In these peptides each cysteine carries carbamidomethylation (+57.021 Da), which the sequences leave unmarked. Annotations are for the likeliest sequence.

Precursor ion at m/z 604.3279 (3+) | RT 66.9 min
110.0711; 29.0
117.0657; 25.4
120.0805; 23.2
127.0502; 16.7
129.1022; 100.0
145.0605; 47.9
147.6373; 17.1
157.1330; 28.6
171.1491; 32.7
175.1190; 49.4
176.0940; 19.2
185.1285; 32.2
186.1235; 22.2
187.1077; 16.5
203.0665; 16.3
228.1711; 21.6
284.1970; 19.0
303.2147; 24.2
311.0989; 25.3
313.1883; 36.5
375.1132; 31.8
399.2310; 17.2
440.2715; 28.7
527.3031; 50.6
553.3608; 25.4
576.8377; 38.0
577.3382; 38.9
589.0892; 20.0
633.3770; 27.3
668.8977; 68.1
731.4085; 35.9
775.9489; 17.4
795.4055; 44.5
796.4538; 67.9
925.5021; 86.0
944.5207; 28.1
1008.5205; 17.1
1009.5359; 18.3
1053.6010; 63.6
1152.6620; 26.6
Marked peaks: 175.1190 y1 +R; 303.2147 y2 +K; 440.2715 y3 +H; 553.3608 y4 +L; 796.4538 y6 +GW; 925.5021 y7 +E; 1053.6010 y8 +K; 527.3031 y8^2; 1152.6620 y9 +V; 576.8377 y9^2; 633.3770 y10^2 +I; 668.8977 y11^2 +A; 775.9489 y13^2 +DV; 157.1330 int. AI-28; 185.1285 int. AI; 203.0665 int. SD; 228.1711 int. VK; 284.1970 int. VAI; 110.0711 H immonium; 577.3382 y9^2 iso1
Likeliest peptide: [+42.0106]-MSDVAIVKEGWLHKR (confident, 99%)
PTMs: acetylation on the N-terminus | Calculated mass: 1809.9560 Da | Precursor error: +3.3 ppm | Share of listed intensity explained: 56% | Cleavages seen: 11 of 14 | From protein: RAC-alpha serine/threonine-protein kinase (AKT1, P31749) | Observed mass: 1809.962 Da | Residues the ladder does not order: M1-S2, D3-V4, G10-W11

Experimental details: The sample was obtained from Homo sapiens. The study asks whether arginine methylation directly regulates AKT kinase activity and identifies PRMT5-mediated symmetric dimethylation of AKT1 at R391. For mass spectrometry, HA-AKT1 was expressed in HEK293T cells, immunoprecipitated, gel-purified and digested to map the methylation site. The sample: strain: HEK293T; material: cells; genotype: HA-AKT1 overexpression; time: 48 h post transfection; extract: HA immunoprecipitation, AKT1 gel band. Digestion protease: trypsin. MS/MS on Orbitrap Fusion Lumos, fragmentation by HCD.